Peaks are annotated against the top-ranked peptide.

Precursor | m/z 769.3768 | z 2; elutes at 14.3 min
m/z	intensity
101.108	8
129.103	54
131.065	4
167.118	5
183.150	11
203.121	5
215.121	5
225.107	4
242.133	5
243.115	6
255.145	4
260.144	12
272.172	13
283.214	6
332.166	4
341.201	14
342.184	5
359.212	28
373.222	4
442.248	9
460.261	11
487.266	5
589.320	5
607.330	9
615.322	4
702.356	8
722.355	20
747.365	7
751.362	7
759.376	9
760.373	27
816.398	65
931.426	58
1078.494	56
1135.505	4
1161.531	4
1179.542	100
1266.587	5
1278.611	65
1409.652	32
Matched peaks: 272.17 = y2, 373.22 = y3, 487.27 = y4, 615.32 = y5, 702.36 = y6, 759.38 = y7, 816.40 = y8, 931.43 = y9, 1078.49 = y10, 1179.54 = y11, 1278.61 = y12, 1409.65 = y13, 260.14 = b2, 359.21 = b3, 460.26 = b4, 607.33 = b5, 722.36 = b6, 1266.59 = b12, 255.15 = y2-NH3, 1161.53 = y11-H2O, 242.13 = b2-H2O, 243.12 = b2-NH3, 341.20 = b3-H2O, 342.18 = b3-NH3, 442.25 = b4-H2O, 589.32 = b5-H2O, 101.11 = a1, 760.37 = prec-H2O 2+, 332.17 = internal MVT
Leading candidate: KMVTFDGGSQNTPR (confidence 0.99)
PTMs: none | Formula: C64H104N20O22S | Share of listed intensity explained: 84% | Backbone bonds with an ion: 12 of 13 | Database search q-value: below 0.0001 | Neutral mass: 1536.739 Da

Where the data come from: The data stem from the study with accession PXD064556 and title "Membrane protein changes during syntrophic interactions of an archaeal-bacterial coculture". The study's record names Nitratidesulfovibrio vulgaris str. Hildenborough and Methanococcus maripaludis S2. The sample: treatment: monoculture; material: whole cells; medium: CCMA medium, anaerobic, 37 °C; time: stationary phase. The protease used was trypsin. Acquisition: HCD on Orbitrap Exploris 480.